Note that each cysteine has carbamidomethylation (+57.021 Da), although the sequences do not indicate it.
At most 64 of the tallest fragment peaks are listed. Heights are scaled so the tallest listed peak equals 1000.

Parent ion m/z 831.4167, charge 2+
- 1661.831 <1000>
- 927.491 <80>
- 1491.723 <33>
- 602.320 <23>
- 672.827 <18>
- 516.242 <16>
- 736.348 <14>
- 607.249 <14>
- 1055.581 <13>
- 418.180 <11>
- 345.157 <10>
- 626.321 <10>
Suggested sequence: AVFCEKPIDQDLAR
Assignment confidence: high
Modified residues: only the fixed ones | Matched intensity: 95% | Backbone bonds with an ion: 5 of 13 | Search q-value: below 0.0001 | Protein: Myo-inositol 2-dehydrogenase IdhA (idhA, A0A0H3C7V9) | Protein's organism: Caulobacter vibrioides | Neutral mass: 1660.819 Da
Explained peaks:
y5 602.320
b5 607.249
y11^2+ 672.827
y8 927.491
y9 1055.581
y12 1491.723
precursor 1661.831

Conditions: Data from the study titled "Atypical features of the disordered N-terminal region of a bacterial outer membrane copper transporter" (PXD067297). Sample species: Caulobacter vibrioides NA1000. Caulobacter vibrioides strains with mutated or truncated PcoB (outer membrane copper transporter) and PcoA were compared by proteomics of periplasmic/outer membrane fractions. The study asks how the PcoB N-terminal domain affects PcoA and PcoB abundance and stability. The sample: strain: NA1000; medium: PYE. Peptides were produced with trypsin as the protease. Note that the instrument was timsTOF Pro.